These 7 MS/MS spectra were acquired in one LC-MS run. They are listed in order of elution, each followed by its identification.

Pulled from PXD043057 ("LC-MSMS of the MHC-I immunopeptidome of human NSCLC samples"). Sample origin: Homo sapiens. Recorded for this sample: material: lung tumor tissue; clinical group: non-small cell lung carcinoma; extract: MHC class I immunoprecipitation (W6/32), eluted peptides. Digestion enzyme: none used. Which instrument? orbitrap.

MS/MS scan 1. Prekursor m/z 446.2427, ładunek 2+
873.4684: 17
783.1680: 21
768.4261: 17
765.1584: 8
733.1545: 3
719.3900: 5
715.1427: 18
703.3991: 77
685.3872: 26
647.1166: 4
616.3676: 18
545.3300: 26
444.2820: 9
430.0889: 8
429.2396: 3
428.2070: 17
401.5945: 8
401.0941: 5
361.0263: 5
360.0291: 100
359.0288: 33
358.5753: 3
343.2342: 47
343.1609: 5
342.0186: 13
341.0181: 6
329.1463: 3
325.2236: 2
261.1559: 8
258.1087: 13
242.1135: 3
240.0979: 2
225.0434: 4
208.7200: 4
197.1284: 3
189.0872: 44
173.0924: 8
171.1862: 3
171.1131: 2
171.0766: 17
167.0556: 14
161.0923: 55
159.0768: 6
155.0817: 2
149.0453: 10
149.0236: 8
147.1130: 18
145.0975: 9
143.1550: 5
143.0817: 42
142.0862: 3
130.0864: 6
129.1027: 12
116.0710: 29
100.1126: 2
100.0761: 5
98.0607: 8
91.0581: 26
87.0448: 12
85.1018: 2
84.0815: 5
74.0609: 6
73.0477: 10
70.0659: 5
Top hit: STSATTPVK - 99%
Explained peaks:
| m/z | ion |
|---|---|
| 147.11 | y1 |
| 343.23 | y3 |
| 444.28 | y4 |
| 545.33 | y5 |
| 616.37 | y6 |
| 703.40 | y7 |
| 189.09 | b2 |
| 129.10 | y1-18 |
| 130.09 | y1-17 |
| 325.22 | y3-18 |
| 685.39 | y7-18 |
| 171.08 | b2-18 |
| 258.11 | b3-18 |
| 329.15 | b4-18 |
| 161.09 | a2 |
| 70.07 | imm P |
| 74.06 | imm T |
| 84.08 | imm K-17 |

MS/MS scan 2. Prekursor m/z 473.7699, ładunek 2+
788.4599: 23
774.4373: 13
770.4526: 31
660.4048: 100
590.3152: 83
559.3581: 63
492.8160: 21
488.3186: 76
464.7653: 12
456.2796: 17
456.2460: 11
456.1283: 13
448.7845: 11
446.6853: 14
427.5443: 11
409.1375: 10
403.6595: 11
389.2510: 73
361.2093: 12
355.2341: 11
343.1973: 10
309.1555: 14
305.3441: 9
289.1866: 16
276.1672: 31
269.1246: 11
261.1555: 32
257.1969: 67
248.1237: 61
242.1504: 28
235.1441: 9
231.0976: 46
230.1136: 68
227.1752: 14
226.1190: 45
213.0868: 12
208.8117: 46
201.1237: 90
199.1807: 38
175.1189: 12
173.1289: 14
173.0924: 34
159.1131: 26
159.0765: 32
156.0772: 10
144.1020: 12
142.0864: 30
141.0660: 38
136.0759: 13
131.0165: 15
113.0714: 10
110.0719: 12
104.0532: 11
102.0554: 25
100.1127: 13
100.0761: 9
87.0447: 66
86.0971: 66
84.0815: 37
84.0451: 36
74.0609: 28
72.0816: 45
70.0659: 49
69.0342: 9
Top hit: GTQTAVITR - 99%
Explained peaks:
| m/z | ion |
|---|---|
| 175.12 | y1 |
| 276.17 | y2 |
| 389.25 | y3 |
| 488.32 | y4 |
| 559.36 | y5 |
| 660.40 | y6 |
| 788.46 | y7 |
| 159.08 | b2 |
| 770.45 | y7-18 |
| 141.07 | b2-18 |
| 269.12 | b3-18 |
| 464.77 | p-18^2 |
| 72.08 | imm V |
| 74.06 | imm T |
| 84.05 | imm Q-17 |
| 86.10 | imm L/I |

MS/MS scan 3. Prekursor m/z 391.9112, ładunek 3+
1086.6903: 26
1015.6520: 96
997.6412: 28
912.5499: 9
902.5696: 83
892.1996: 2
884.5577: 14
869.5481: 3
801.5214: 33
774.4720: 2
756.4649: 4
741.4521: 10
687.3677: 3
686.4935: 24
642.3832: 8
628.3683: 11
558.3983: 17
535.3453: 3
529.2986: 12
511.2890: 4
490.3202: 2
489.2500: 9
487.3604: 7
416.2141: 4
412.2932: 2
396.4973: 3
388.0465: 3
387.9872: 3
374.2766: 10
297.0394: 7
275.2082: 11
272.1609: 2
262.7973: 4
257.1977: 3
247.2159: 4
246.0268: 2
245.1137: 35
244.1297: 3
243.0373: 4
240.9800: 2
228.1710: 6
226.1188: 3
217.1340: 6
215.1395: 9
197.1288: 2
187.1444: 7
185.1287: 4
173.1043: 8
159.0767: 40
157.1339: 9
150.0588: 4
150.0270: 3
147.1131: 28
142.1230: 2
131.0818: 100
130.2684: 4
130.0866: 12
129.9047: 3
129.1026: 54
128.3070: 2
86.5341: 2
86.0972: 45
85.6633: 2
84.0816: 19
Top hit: SALTDKAIVKK - 99%
Explained peaks:
| m/z | ion |
|---|---|
| 147.11 | y1 |
| 275.21 | y2 |
| 374.28 | y3 |
| 487.36 | y4 |
| 558.40 | y5 |
| 686.49 | y6 |
| 801.52 | y7 |
| 902.57 | y8 |
| 1015.65 | y9 |
| 1086.69 | y10 |
| 159.08 | b2 |
| 272.16 | b3 |
| 687.37 | b7 |
| 129.10 | y1-18 |
| 130.09 | y1-17 |
| 257.20 | y2-18 |
| 884.56 | y8-18 |
| 997.64 | y9-18 |
| 131.08 | a2 |
| 157.13 | int(AL-28) |
| 185.13 | int(AL) |
| 187.14 | int(LT-28) |
| 197.13 | int(LT-18) |
| 215.14 | int(LT) |
| 228.17 | int(VK) |
| 244.13 | int(DK) |
| 412.29 | int(KAIV) |
| 416.21 | int(TDKA) |
| 84.08 | imm K-17 |
| 86.10 | imm L/I |

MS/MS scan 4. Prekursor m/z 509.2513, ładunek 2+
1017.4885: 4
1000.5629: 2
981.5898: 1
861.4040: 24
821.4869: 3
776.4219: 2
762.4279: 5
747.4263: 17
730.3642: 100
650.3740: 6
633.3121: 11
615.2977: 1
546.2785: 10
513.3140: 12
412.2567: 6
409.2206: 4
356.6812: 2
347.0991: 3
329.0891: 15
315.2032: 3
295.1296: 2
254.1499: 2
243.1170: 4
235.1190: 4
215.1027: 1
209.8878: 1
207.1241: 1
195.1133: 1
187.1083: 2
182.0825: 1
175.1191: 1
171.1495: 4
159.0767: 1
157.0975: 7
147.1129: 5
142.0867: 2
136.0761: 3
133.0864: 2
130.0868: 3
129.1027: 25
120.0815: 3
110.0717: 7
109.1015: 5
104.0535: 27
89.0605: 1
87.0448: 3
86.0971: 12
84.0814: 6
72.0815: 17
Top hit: GVMPSHFSR - 99%
Explained peaks:
| m/z | ion |
|---|---|
| 175.12 | y1 |
| 409.22 | y3 |
| 546.28 | y4 |
| 633.31 | y5 |
| 730.36 | y6 |
| 861.40 | y7 |
| 157.10 | b2 |
| 615.30 | y5-18 |
| 356.68 | y6-18^2 |
| 129.10 | a2 |
| 1017.49 | p |
| 72.08 | imm V |
| 104.05 | imm M |
| 110.07 | imm H |
| 120.08 | imm F |

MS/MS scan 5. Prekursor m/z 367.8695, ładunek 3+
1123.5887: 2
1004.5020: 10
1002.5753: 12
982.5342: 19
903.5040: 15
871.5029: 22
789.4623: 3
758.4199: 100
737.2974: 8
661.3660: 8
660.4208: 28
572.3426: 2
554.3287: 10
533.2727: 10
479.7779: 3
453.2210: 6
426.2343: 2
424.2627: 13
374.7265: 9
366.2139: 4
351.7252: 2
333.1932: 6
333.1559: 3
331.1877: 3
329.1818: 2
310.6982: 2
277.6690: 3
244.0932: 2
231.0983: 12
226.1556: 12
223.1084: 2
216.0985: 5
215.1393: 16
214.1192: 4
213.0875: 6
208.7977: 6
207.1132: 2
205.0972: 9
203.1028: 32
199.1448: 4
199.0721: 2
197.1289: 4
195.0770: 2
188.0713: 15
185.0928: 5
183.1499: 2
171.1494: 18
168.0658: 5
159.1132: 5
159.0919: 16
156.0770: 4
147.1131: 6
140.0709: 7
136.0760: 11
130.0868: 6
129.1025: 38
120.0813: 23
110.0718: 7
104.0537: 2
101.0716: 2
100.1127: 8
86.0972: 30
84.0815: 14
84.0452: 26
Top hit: TELPKAEKW - 99%
Explained peaks:
| m/z | ion |
|---|---|
| 205.10 | y1 |
| 333.19 | y2 |
| 533.27 | y4 |
| 661.37 | y5 |
| 331.19 | y5^2 |
| 758.42 | y6 |
| 871.50 | y7 |
| 231.10 | b2 |
| 223.11 | y3-17^2 |
| 982.53 | y8-18 |
| 213.09 | b2-18 |
| 203.10 | a2 |
| 226.16 | int(PK) |
| 329.18 | int(KAE) |
| 426.23 | int(PKAE) |
| 554.33 | int(PKAEK) |
| 84.05 | imm E-18 |
| 84.08 | imm K-17 |
| 86.10 | imm L/I |
| 159.09 | imm W |

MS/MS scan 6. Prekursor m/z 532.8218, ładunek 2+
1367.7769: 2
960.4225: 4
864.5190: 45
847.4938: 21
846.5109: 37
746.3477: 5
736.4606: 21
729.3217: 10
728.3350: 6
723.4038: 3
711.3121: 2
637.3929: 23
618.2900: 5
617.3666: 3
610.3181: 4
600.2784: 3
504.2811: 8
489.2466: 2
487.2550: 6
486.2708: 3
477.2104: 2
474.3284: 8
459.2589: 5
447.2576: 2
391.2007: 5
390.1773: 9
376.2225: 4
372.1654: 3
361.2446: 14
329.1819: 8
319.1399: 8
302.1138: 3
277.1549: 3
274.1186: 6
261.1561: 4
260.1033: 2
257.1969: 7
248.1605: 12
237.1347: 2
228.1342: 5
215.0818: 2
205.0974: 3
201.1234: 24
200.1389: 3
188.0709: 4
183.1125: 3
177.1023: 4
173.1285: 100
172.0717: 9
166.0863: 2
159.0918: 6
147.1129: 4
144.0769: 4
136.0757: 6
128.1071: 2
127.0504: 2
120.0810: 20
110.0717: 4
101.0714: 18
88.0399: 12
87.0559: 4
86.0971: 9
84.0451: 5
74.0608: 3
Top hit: TVQVYIITK - 99%
Explained peaks:
| m/z | ion |
|---|---|
| 147.11 | y1 |
| 248.16 | y2 |
| 361.24 | y3 |
| 474.33 | y4 |
| 637.39 | y5 |
| 736.46 | y6 |
| 864.52 | y7 |
| 201.12 | b2 |
| 329.18 | b3 |
| 846.51 | y7-18 |
| 847.49 | y7-17 |
| 183.11 | b2-18 |
| 74.06 | a1 |
| 173.13 | a2 |
| 200.14 | int(VQ-28) |
| 228.13 | int(VQ) |
| 277.15 | int(YI) |
| 376.22 | int(VYI) |
| 391.20 | int(QVY) |
| 504.28 | int(QVYI) |
| 84.05 | imm Q-17 |
| 86.10 | imm L/I |
| 101.07 | imm Q |
| 136.08 | imm Y |
Apparently also in the isolation window: NGFQEVHSF, charge 2, m/z 532.74; its peaks: y1 166.09, b2 172.07, b3 319.14, y3 390.18, y4 489.25, y5 618.29, y6 746.35

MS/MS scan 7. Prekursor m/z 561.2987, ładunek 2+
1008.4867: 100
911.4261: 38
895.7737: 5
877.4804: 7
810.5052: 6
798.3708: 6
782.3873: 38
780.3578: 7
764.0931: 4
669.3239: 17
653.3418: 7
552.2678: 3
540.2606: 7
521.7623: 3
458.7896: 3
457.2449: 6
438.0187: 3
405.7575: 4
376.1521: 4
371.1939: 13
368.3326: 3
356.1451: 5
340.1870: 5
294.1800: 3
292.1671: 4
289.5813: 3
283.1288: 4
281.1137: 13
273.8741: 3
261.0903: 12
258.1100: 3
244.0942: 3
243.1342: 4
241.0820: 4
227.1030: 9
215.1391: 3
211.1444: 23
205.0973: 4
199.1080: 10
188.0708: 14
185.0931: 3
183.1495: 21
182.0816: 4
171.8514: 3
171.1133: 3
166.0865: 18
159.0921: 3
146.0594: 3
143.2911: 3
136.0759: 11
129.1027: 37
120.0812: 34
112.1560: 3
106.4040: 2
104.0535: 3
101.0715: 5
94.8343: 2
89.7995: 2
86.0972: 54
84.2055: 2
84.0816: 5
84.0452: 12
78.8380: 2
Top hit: IPIEPDYKF - 99%
Explained peaks:
| m/z | ion |
|---|---|
| 166.09 | y1 |
| 294.18 | y2 |
| 457.24 | y3 |
| 669.32 | y5 |
| 798.37 | y6 |
| 211.14 | b2 |
| 780.36 | y6-18 |
| 183.15 | a2 |
| 199.11 | int(EP-28) |
| 215.14 | int(IE-28) |
| 227.10 | int(EP) |
| 243.13 | int(IE) |
| 292.17 | int(YK) |
| 340.19 | int(PIE) |
| 376.15 | int(PDY) |
| 552.27 | int(PIEPD) |
| 84.05 | imm E-18 |
| 84.08 | imm K-17 |
| 86.10 | imm L/I |
| 120.08 | imm F |
| 136.08 | imm Y |